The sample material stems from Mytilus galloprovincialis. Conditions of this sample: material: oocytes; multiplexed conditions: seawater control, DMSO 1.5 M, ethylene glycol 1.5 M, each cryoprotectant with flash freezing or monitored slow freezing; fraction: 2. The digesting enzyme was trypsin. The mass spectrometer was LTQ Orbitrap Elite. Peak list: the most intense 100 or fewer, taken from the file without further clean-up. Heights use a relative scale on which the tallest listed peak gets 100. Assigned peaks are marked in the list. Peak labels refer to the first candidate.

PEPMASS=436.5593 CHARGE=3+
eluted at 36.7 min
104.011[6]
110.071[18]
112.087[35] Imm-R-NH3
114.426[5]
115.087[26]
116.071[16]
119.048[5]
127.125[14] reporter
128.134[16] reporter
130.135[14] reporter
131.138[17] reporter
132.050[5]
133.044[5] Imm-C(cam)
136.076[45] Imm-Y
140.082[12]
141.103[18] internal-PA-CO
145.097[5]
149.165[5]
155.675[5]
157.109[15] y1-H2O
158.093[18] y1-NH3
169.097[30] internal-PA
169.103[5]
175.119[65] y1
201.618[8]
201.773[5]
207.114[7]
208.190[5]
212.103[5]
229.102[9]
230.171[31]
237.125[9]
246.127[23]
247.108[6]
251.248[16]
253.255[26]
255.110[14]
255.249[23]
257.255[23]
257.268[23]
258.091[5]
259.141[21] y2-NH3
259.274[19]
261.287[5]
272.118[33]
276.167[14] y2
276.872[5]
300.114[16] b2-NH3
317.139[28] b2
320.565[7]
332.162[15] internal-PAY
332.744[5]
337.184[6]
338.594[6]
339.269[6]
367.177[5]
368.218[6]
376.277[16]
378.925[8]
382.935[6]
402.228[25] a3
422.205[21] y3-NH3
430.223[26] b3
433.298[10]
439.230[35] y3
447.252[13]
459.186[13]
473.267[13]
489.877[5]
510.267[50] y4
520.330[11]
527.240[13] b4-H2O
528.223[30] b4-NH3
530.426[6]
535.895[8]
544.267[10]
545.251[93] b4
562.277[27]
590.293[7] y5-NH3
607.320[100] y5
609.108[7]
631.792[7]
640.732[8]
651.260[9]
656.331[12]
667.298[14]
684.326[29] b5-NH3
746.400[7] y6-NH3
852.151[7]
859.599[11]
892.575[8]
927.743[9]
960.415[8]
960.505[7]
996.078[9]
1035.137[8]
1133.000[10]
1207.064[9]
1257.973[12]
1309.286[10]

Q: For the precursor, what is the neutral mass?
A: 1306.656 Da, the result of (m/z minus 1.00728) times 3.

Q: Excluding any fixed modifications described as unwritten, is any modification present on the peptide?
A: Yes, it has carbamidomethylation on C2.

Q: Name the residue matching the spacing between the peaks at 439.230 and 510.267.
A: The residue mass of alanine (A) is 71.037, which matches the gap of 71.037.

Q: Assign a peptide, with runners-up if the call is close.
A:
1) RC(+57.02)LDRPAYTR, 99%

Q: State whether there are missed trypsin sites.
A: No cut occurred after R1, so the count is 1.

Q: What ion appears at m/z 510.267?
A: m/z 510.267 is identified as y4, representing the last 4 residues (AYTR), charge 1+.

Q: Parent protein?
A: Vitellogenin (MGAL_10B083961, A0A8B6F3S5), residues 218 to 227 (not unique: other genes encoding it, 1).

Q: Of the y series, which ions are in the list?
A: y1, y2, y3, y4 and y5.